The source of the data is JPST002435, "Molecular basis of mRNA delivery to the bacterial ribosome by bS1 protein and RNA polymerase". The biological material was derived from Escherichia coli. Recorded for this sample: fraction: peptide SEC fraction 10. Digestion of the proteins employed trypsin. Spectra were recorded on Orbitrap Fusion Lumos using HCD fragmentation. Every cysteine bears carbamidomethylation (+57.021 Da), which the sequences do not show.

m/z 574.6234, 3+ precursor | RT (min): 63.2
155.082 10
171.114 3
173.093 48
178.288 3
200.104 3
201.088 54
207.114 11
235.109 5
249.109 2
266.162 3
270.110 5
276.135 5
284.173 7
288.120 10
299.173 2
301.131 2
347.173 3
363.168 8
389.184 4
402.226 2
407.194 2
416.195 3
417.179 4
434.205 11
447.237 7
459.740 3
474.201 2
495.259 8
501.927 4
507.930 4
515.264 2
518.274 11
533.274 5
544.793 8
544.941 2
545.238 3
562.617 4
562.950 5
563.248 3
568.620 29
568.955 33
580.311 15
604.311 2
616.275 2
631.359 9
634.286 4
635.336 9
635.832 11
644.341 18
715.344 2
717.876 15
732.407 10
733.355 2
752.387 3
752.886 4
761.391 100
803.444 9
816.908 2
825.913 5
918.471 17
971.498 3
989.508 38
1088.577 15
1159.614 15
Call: AESFQAVADATLAYHK (99%)
Mods: none
Chemical formula: C77H116N20O25
Precursor error: +3.7 ppm
Intensity explained: 92%
Bonds covered: 14 of 15
From protein: ADP-L-glycero-D-manno-heptose-6-epimerase (hldD, P67911)
Stretches of unproven order: H15-K16
Labelled peaks:
171.114 → internal-AV
173.093 → a2
200.104 → internal-QA
201.088 → b2
207.114 → internal-SF-CO
235.109 → internal-SF
266.162 → y2-H2O
270.110 → b3-H2O
276.135 → internal-FQ
284.173 → y2
288.120 → b3
299.173 → internal-QAV
301.131 → internal-YH
347.173 → internal-FQA
363.168 → internal-SFQ
402.226 → y7^2
417.179 → b4-H2O
434.205 → internal-SFQA
447.237 → y3
459.740 → y8^2
495.259 → y9^2
507.930 → y14^3
518.274 → y4
544.793 → y10^2
545.238 → b5-H2O
563.248 → b5
568.620 → prec-H2O^3
568.955 → prec-H2O^3 iso1
580.311 → y11^2
616.275 → b6-H2O
631.359 → y5
634.286 → b6
635.336 → y12-H2O^2
635.832 → y12-NH3^2
644.341 → y12^2
715.344 → b7-H2O
717.876 → y13^2
732.407 → y6
733.355 → b7
752.387 → y14-H2O^2
752.886 → y14-H2O^2 iso1
761.391 → y14^2
803.444 → y7
816.908 → y15-H2O^2
825.913 → y15^2
918.471 → y8
971.498 → y9-H2O
989.508 → y9
1088.577 → y10
1159.614 → y11